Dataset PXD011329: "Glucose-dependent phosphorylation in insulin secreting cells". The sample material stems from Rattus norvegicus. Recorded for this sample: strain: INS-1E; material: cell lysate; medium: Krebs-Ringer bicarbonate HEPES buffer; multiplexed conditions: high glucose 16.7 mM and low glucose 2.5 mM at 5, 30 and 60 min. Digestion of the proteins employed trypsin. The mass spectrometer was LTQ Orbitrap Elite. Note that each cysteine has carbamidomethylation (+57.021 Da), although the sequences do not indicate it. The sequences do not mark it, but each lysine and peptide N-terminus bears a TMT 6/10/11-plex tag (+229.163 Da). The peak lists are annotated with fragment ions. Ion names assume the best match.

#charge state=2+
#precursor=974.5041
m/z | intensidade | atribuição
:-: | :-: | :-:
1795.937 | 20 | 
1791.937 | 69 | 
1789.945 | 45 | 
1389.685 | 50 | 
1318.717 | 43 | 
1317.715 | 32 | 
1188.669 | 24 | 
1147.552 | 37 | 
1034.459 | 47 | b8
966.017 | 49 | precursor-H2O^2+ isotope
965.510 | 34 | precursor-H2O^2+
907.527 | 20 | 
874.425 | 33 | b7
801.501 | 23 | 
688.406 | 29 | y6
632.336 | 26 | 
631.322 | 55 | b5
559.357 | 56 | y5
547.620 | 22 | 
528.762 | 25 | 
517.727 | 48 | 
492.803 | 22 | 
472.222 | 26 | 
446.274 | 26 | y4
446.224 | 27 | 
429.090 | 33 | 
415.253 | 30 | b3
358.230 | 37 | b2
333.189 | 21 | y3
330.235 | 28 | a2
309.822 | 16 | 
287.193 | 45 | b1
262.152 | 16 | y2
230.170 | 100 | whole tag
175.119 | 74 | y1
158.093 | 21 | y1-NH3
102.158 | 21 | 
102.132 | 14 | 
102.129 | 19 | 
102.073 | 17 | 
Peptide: GAGTDENCLIEILASR, probability 99%
Chemical formula: C78[13C]4H139N22[15N]O29S
Intensity explained: 51%
Measured neutral mass: 1946.994 Da